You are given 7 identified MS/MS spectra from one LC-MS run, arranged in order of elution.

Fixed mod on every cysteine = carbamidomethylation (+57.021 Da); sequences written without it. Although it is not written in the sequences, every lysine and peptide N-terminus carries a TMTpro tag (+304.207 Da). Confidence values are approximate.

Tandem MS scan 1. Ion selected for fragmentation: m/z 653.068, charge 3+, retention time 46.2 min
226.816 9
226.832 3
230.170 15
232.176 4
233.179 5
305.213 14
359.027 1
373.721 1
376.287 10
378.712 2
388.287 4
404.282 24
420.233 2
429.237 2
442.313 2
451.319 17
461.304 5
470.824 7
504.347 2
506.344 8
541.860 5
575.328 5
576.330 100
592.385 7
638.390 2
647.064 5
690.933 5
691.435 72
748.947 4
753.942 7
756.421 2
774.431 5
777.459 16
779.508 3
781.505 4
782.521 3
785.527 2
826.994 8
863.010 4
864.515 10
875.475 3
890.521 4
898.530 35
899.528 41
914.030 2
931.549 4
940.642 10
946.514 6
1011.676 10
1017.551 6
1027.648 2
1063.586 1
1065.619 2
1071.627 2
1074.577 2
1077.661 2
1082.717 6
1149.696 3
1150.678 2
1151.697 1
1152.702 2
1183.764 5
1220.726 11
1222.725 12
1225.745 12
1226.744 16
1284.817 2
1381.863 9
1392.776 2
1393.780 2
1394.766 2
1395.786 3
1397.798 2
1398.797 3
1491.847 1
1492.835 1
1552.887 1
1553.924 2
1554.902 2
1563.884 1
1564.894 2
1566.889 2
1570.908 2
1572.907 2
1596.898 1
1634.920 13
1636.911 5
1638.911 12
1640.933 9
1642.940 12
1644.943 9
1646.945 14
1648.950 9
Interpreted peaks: y1 (451.319); y2(2+) (442.313); y3 (940.642); y3(2+) (470.824); y4 (1011.676); y4(2+) (506.344); y5 (1082.717); y5(2+) (541.860); y6 (1183.764); y6(2+) (592.385); y7 (1284.817); y8 (1381.863); y8(2+) (691.435); y9(2+) (748.947); y10 (1553.924); y10(2+) (777.459); b1 (404.282); b2 (461.304); b3 (576.330); b5 (774.431); b6 (875.475); b7 (946.514); b8 (1017.551); b9 (1074.577); b10(2+) (753.942); b5-H2O (756.421); a1 (376.287); p-H2O(3+) (647.064); intact tag (305.213)
Rank 1: VGDPTTAAGKK, probability 99%

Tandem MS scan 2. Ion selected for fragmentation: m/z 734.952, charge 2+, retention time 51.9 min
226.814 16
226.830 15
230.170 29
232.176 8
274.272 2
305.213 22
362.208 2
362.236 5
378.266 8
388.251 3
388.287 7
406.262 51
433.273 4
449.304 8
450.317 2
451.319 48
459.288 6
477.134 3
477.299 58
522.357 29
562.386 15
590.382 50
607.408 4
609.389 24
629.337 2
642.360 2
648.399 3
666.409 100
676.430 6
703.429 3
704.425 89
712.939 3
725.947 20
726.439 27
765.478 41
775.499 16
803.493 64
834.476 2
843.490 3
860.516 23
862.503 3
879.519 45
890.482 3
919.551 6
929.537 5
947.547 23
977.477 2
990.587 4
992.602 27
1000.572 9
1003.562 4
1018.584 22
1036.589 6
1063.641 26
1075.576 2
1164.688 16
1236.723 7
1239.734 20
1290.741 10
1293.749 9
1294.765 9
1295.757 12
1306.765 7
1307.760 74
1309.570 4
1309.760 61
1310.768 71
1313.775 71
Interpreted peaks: y1 (451.319); y2 (522.357); y3 (609.389); y4 (666.409); y5 (765.478); y6 (879.519); y7 (992.602); y8 (1063.641); b1 (406.262); b2 (477.299); b3 (590.382); b4 (704.425); b5 (803.493); b6 (860.516); b7 (947.547); b8 (1018.584); y4-H2O (648.399); b2-H2O (459.288); b6-NH3 (843.490); b7-H2O (929.537); b8-H2O (1000.572); a1 (378.266); a2 (449.304); a3 (562.386); a4 (676.430); a5 (775.499); a7 (919.551); a8 (990.587); p-H2O(2+) (725.947); p-NH3(2+) (726.439); intact tag (305.213)
Rank 1: TALNVGSAK, probability 99%

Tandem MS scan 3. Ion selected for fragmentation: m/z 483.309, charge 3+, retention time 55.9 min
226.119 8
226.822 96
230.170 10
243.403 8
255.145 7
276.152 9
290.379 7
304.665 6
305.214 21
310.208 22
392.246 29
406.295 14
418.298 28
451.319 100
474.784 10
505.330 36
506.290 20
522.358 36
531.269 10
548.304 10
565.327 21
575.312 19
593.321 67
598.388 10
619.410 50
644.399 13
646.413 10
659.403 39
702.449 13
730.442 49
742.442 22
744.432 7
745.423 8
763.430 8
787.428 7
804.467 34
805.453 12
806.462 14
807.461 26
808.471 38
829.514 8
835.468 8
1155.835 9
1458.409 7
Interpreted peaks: y1 (451.319); y2 (522.358); y3 (619.410); y3(2+) (310.208); b1 (392.246); b2 (505.330); b4 (659.403); b5 (730.442); b6 (829.514); a5 (702.449); internal-PGA (226.119); intact tag (305.214)
Rank 1: SIPGAVPAK, probability 99%

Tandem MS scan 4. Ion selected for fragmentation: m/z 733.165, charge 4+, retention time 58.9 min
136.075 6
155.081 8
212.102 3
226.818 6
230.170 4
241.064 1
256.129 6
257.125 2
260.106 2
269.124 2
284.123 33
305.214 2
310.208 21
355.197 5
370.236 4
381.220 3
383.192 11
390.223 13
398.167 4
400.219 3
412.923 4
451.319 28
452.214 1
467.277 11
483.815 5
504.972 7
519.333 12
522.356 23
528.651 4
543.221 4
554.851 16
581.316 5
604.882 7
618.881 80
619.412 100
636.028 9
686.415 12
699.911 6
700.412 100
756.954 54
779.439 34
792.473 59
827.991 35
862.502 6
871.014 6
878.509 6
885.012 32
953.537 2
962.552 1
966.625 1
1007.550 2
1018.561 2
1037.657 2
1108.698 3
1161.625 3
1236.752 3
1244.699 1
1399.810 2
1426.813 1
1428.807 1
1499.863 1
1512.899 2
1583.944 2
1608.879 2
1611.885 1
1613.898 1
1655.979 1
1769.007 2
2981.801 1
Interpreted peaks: y1 (451.319); y2 (522.356); y3 (619.412); y3(2+) (310.208); y4 (779.439); y4(2+) (390.223); y5 (878.509); y6 (1007.550); y8 (1161.625); y8(2+) (581.316); b3 (966.625); b3(2+) (483.815); b4 (1037.657); b4(2+) (519.333); b5 (1108.698); b5(2+) (554.851); b6 (1236.752); b6(2+) (618.881); b7 (1399.810); b7(2+) (700.412); b8 (1512.899); b8(2+) (756.954); b9 (1583.944); b9(2+) (792.473); b10(2+) (827.991); b11 (1769.007); b11(2+) (885.012); b13-NH3(2+) (953.537); internal-PG (155.081); internal-NP (212.102); internal-AAN (257.125); internal-VC (260.106); internal-NPG (269.124); internal-PGE (284.123); internal-PGEV (383.192); internal-NPGE (398.167); internal-PGEVC (543.221); Imm-Y (136.075); intact tag (305.214)
Rank 1: KTQAAQYIAANPGEVCPAK, probability 99%

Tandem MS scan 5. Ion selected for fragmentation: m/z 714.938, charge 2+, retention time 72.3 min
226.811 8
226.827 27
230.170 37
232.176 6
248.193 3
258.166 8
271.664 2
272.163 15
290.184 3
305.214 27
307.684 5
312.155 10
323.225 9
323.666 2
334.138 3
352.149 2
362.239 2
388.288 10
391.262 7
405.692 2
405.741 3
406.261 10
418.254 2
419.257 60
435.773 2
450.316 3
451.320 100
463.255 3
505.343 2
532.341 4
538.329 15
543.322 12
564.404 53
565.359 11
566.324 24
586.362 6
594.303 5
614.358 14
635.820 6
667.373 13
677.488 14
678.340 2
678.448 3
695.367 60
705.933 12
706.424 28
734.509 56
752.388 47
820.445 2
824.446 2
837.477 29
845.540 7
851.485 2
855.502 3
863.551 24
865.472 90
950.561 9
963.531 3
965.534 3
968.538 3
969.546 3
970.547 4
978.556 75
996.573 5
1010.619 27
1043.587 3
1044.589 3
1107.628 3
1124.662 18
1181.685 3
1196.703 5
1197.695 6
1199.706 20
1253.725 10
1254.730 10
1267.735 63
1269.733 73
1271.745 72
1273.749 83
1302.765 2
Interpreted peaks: y1 (451.320); y2 (564.404); y3 (677.488); y4 (734.509); y5 (863.551); y6 (1010.619); b1 (419.257); b2 (566.324); b3 (695.367); b4 (752.388); b5 (865.472); b6 (978.556); y5-H2O (845.540); b3-NH3 (678.340); a1 (391.262); a2 (538.329); a3 (667.373); a5 (837.477); a6 (950.561); p-H2O(2+) (705.933); p-NH3(2+) (706.424); internal-FEG (334.138); intact tag (305.214)
Rank 1: NFEGLIK, probability 99%

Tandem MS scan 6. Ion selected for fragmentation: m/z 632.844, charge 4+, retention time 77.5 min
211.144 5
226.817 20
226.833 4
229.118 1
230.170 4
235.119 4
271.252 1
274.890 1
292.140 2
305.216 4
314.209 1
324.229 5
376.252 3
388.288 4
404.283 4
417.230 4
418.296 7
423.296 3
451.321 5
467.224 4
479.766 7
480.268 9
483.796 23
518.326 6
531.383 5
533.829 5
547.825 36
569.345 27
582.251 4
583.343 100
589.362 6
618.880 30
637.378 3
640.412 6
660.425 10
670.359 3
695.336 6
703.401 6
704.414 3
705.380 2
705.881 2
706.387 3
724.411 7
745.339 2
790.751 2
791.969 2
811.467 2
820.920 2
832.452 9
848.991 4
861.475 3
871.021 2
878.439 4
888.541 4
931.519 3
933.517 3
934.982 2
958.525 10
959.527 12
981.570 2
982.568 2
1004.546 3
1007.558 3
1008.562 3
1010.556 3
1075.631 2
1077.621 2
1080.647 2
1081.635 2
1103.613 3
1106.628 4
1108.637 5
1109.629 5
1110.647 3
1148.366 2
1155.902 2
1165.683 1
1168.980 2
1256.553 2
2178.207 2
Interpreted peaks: y3 (467.224); y4 (582.251); y5 (695.336); y10(2+) (820.920); y11(2+) (878.439); y12(2+) (934.982); b1 (418.296); b2 (531.383); b3 (660.425); b5 (888.541); b8(2+) (791.969); b9(2+) (848.991); intact tag (305.216)
Rank 1: LLEIDFDKNHLDYER, probability 90%

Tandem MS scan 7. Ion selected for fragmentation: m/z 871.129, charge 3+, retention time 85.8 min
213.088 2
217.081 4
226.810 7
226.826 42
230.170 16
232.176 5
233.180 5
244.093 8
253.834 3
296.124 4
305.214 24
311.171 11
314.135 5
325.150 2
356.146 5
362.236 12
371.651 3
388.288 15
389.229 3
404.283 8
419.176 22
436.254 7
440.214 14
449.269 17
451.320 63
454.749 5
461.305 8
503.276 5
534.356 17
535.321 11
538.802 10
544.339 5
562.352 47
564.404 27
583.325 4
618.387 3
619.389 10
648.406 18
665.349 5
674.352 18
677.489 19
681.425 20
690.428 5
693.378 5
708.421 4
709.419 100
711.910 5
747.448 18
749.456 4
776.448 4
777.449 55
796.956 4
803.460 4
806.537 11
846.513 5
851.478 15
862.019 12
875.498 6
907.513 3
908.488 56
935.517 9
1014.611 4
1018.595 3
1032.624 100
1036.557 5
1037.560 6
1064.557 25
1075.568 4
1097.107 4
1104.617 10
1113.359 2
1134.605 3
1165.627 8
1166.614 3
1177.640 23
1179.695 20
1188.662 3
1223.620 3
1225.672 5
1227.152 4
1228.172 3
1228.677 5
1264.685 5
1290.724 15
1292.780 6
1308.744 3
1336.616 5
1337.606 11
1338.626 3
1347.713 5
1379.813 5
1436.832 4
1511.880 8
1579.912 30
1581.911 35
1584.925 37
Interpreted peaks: y4 (419.176); y5 (851.478); y6 (1037.560); y8 (1165.627); y9 (1264.685); b1 (436.254); b2 (535.321); b3 (648.406); b4 (777.449); b5 (908.488); b7 (1104.617); b14(2+) (1097.107); y2-H2O (217.081); a4 (749.456); intact tag (305.214)
Rank 1: MVIEMPVNEVGAWKPSES, probability 99%
Looks chimeric with: GSLFPEELLK/2 at m/z 871.02, with b2 (449.269); y1 (451.320); b3 (562.352); y2 (564.404); y3 (677.489); b4 (709.419); b6 (935.517); y6 (1032.624); b7 (1064.557); b8 (1177.640); y7 (1179.695); b9 (1290.724); y8 (1292.780); y9 (1379.813)

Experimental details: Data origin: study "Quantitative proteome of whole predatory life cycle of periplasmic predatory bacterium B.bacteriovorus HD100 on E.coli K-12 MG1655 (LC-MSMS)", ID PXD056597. organism=Bdellovibrio bacteriovorus HD100. Sample conditions: strain: HD100 and K-12 MG1655; material: cell pellet; genotype: wild type; medium: Ca/HEPES buffer. The enzyme used for digestion was trypsin. Measurements were performed with Orbitrap Fusion Lumos as the instrument.